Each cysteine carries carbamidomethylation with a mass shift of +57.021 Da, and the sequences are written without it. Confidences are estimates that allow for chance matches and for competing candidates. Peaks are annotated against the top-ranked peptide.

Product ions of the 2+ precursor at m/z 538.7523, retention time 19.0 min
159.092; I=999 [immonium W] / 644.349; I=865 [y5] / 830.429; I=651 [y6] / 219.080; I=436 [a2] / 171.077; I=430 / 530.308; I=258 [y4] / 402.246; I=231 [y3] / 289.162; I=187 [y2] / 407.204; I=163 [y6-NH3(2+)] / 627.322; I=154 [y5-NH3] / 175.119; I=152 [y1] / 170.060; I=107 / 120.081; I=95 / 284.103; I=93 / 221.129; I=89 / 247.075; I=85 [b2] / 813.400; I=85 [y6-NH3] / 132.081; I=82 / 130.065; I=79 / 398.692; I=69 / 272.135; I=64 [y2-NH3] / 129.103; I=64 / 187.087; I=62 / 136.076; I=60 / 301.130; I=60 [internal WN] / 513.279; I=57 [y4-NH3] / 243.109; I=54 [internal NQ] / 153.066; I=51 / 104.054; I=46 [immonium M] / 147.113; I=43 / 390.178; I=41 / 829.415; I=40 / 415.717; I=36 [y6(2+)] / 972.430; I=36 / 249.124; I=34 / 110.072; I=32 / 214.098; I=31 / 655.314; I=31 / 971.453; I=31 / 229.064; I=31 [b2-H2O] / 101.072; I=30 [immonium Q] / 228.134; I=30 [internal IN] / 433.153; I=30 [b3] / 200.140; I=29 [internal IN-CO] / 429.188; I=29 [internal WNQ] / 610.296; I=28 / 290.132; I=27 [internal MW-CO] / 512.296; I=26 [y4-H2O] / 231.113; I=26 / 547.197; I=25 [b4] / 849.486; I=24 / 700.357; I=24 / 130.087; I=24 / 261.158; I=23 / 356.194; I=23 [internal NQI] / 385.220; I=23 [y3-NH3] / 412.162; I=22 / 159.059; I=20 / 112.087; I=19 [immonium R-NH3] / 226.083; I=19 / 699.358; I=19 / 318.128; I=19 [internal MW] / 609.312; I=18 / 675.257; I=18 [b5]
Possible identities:
  DMWNQINR [very high]
Formula: C45H69N15O14S | Cleavages seen: 6 of 7 | Taxon: Plasmodium falciparum | Order taken from the database: D1-M2

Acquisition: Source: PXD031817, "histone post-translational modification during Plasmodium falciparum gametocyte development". In terms of species, the sample is from Plasmodium falciparum 3D7. The sample: strain: 3D7; material: gametocytes; extract: acid-extracted histones, in-gel digest. The protein sample was treated with trypsin for digestion. Analysis was carried out on Q Exactive Plus.